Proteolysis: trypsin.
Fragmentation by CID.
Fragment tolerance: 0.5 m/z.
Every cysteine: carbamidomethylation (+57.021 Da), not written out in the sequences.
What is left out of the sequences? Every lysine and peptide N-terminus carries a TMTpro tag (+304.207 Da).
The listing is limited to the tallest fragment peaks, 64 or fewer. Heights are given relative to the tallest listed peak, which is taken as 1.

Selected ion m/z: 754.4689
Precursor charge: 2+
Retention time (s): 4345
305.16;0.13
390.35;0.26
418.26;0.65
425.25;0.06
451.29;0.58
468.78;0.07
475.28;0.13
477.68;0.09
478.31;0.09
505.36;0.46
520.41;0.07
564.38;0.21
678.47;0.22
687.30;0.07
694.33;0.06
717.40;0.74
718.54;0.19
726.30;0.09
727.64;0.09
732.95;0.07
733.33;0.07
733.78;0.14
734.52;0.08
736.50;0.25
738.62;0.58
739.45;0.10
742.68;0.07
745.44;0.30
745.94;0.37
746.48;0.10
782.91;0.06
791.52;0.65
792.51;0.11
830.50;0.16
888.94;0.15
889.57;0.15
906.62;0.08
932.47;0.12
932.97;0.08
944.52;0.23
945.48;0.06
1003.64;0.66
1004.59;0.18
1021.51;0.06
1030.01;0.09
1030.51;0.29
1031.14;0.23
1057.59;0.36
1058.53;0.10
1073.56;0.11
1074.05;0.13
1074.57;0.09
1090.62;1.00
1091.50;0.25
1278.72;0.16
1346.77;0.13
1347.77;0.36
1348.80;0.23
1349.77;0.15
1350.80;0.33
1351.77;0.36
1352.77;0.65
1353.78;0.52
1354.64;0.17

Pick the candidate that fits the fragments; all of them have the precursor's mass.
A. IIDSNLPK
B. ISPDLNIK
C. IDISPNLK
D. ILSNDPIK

B

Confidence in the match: high
Peak labels: 1090.62 (y7), 717.40 (b4), 1003.64 (y6), 418.26 (b1), 791.52 (y4), 451.29 (y1), 505.36 (b2), 745.94 (precursor-H2O++), 1057.59 (b7), 390.35 (a1), 1091.50 (y7 13C), 944.52 (b6), 678.47 (y3), 564.38 (y2), 718.54 (b4 13C), 1004.59 (y6 13C), 830.50 (b5), 889.57 (y5-NH3), 1073.56 (y7-NH3), 792.51 (y4 13C), 1058.53 (b7 13C), 906.62 (y5), 945.48 (b6 13C)